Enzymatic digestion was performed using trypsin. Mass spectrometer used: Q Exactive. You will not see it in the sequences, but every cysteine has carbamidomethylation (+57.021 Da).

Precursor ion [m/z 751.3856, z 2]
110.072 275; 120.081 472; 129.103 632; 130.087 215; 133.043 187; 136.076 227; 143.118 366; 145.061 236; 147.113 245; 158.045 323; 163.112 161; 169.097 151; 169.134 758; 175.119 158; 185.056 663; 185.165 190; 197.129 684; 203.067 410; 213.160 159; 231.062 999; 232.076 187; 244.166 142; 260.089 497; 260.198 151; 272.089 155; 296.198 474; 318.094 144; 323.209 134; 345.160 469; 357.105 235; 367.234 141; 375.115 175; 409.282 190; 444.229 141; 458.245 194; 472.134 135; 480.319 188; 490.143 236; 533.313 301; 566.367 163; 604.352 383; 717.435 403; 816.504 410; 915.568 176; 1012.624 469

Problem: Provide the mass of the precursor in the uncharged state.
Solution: 1500.757 Da, obtained as 2 × (m/z − 1.00728).

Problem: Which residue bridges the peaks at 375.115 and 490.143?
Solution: With a residue mass of 115.027, aspartate (D) matches the gap of 115.028.

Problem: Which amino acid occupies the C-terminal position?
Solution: K, that is, lysine.

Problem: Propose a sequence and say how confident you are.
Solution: {"N(deam)DSGDPVVIACLIK": "98%"}

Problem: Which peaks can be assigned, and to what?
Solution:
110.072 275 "unassigned"; 120.081 472 "unassigned"; 129.103 632 "y1-H2O"; 130.087 215 "y1-NH3"; 133.043 187 "imm(C(cam))"; 136.076 227 "unassigned"; 143.118 366 "unassigned"; 145.061 236 "unassigned"; 147.113 245 "y1"; 158.045 323 "unassigned"; 163.112 161 "unassigned"; 169.097 151 "unassigned"; 169.134 758 "unassigned"; 175.119 158 "unassigned"; 185.056 663 "unassigned"; 185.165 190 "unassigned"; 197.129 684 "unassigned"; 203.067 410 "a2"; 213.160 159 "unassigned"; 231.062 999 "b2"; 232.076 187 "unassigned"; 244.166 142 "unassigned"; 260.089 497 "int. DSG"; 260.198 151 "y2"; 272.089 155 "unassigned"; 296.198 474 "int. PVV"; 318.094 144 "b3"; 323.209 134 "unassigned"; 345.160 469 "int. IAC"; 357.105 235 "b4-H2O"; 367.234 141 "unassigned"; 375.115 175 "b4"; 409.282 190 "int. PVVI"; 444.229 141 "int. VIAC"; 458.245 194 "int. IACL"; 472.134 135 "b5-H2O"; 480.319 188 "int. PVVIA"; 490.143 236 "b5"; 533.313 301 "y4"; 566.367 163 "unassigned"; 604.352 383 "y5"; 717.435 403 "y6"; 816.504 410 "y7"; 915.568 176 "y8"; 1012.624 469 "y9"

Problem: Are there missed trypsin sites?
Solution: Count: 0.

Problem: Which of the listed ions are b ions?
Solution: b2, b3, b4 and b5.